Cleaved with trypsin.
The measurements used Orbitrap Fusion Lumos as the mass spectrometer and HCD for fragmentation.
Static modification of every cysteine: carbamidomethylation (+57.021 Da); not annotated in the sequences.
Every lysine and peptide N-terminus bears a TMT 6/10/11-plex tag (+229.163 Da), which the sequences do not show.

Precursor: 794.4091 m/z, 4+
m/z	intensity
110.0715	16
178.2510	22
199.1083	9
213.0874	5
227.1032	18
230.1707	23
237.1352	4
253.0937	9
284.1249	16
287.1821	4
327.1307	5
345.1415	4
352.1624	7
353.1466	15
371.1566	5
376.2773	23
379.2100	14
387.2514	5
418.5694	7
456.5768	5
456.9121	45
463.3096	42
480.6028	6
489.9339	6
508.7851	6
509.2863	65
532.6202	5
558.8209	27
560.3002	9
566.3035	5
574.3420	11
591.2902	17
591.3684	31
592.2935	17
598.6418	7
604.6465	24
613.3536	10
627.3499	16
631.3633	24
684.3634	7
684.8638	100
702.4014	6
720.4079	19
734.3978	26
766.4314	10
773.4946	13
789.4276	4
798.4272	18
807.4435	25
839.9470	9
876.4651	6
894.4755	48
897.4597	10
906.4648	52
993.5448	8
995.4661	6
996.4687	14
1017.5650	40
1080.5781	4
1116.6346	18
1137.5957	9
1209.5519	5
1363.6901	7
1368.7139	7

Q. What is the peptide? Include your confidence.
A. KADEDVHDVQTDPEGSVSSEQSK
Probability correct: 99%

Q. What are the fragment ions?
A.
m/z 110.0715: imm(H)
m/z 199.1083: internal PE-CO
m/z 213.0874: internal DP
m/z 227.1032: internal PE
m/z 230.1707: cleaved tag
m/z 237.1352: internal VH
m/z 253.0937: internal HD
m/z 284.1249: internal PEG
m/z 287.1821: y3-H2O^2
m/z 327.1307: internal QTD-H2O
m/z 345.1415: internal QTD
m/z 352.1624: internal DVH
m/z 371.1566: internal PEGS
m/z 376.2773: y1
m/z 387.2514: b3^2
m/z 418.5694: b7^3
m/z 456.9121: b8^3
m/z 463.3096: y2
m/z 489.9339: b9^3
m/z 509.2863: b5^2
m/z 532.6202: b10^3
m/z 558.8209: b6^2
m/z 560.3002: y9-H2O^2
m/z 566.3035: b11^3
m/z 574.3420: y3-NH3
m/z 591.3684: y3
m/z 604.6465: b12^3
m/z 627.3499: b7^2
m/z 684.8638: b8^2
m/z 702.4014: y4-H2O
m/z 720.4079: y4
m/z 734.3978: b9^2
m/z 773.4946: b3
m/z 789.4276: y5-H2O
m/z 798.4272: b10^2
m/z 807.4435: y5
m/z 839.9470: b11-H2O^2
m/z 876.4651: y6-H2O
m/z 894.4755: y6
m/z 897.4597: b12-H2O^2
m/z 906.4648: b12^2
m/z 993.5448: y7
m/z 1017.5650: b5
m/z 1080.5781: y8
m/z 1116.6346: b6
m/z 1137.5957: y9
m/z 1363.6901: y11
m/z 1368.7139: b8

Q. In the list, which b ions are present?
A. b3, b5, b6, b7, b8, b9, b10, b11 and b12.